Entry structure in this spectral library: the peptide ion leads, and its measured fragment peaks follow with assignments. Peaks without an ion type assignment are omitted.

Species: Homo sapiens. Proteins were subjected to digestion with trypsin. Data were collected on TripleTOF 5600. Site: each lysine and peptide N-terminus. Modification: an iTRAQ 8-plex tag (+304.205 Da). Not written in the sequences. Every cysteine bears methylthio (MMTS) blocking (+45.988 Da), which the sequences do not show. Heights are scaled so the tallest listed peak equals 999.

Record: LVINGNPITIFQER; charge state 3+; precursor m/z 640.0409
158.094/40 <y_1-17>
175.121/168 <y_1>
276.135/78 <int(FQ)>
286.115/40 <int(NGN)>
287.138/57 <y_2-17>
304.165/42 <y_2>
305.212/98 <whole tag>
312.194/94 <int(PIT)>
390.299/100 <a_1>
415.199/43 <y_3-17>
418.295/784 <b_1>
432.225/84 <y_3>
489.368/109 <a_2>
517.362/999 <b_2>
562.263/56 <y_4-17>
579.283/473 <y_4>
602.451/29 <a_3>
630.447/250 <b_3>
692.373/260 <y_5>
744.493/120 <b_4>
793.418/992 <y_6>
801.513/139 <b_5>
887.563/31 <a_6>
898.531/74 <b_6-17>
906.504/165 <y_7>
915.546/525 <b_6>
986.541/28 <y_8-17>
1003.552/564 <y_8>
Confidence in the match: almost certain, 99%

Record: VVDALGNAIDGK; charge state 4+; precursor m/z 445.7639
286.139/168 <int(VDA)>
305.209/444 <whole tag>
376.284/128 <a_1>
404.277/999 <b_1>
451.312/687 <y_1>
503.345/147 <b_2>
508.332/383 <y_2>
618.374/661 <b_3>
623.365/551 <y_3>
680.385/206 <y_11-17(2+)>
689.413/407 <b_4>
736.430/147 <y_4>
802.490/89 <b_5>
859.515/177 <b_6>
Confidence in the match: almost certain, 99%

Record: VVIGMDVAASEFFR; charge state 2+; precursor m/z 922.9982
175.120/61 <y_1>
305.214/140 <whole tag>
376.286/80 <a_1>
404.281/575 <b_1>
469.257/66 <y_3>
475.356/37 <a_2>
503.349/288 <b_2>
616.435/123 <b_3>
919.512/51 <b_6>
926.455/116 <y_8>
1041.508/38 <y_9>
1342.645/173 <y_12>
1441.695/172 <y_13>
1844.996/999 <precursor>
Confidence in the match: almost certain, 99%

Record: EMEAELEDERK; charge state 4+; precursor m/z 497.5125
102.056/165 <immonium E>
104.054/118 <immonium M>
112.088/62 <immonium R-17>
305.212/359 <whole tag>
368.737/209 <y_3(2+)>
406.259/90 <a_1>
434.254/999 <b_1>
451.316/211 <y_1>
490.765/94 <y_5(2+)>
537.306/79 <a_2>
547.306/153 <y_6(2+)>
565.294/285 <b_2>
694.342/272 <b_3>
765.378/113 <b_4>
989.490/41 <b_6-18>
1222.653/124 <y_7>
1293.700/85 <y_8>
1422.731/51 <y_9>
Confidence in the match: almost certain, 99%

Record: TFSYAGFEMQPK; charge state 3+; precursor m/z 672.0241
102.056/38 <immonium E>
104.054/121 <immonium M>
136.078/116 <immonium Y>
177.103/120 <int(GF-28)>
205.098/53 <int(GF)>
260.105/99 <int(MQ)>
274.688/121 <y_2(2+)>
277.117/65 <int(FE)>
305.211/105 <whole tag>
334.140/25 <int(GFE)>
406.260/104 <b_1>
451.315/354 <y_1>
535.323/38 <b_2-18>
548.369/999 <y_2>
553.326/91 <b_2>
622.348/105 <b_3-18>
640.357/142 <b_3>
659.402/143 <y_3-17>
775.424/42 <a_4>
803.423/145 <b_4>
807.461/35 <y_4>
874.458/162 <b_5>
931.485/334 <b_6>
1078.549/117 <b_7>
1207.601/110 <b_8>
Confidence in the match: almost certain, 99%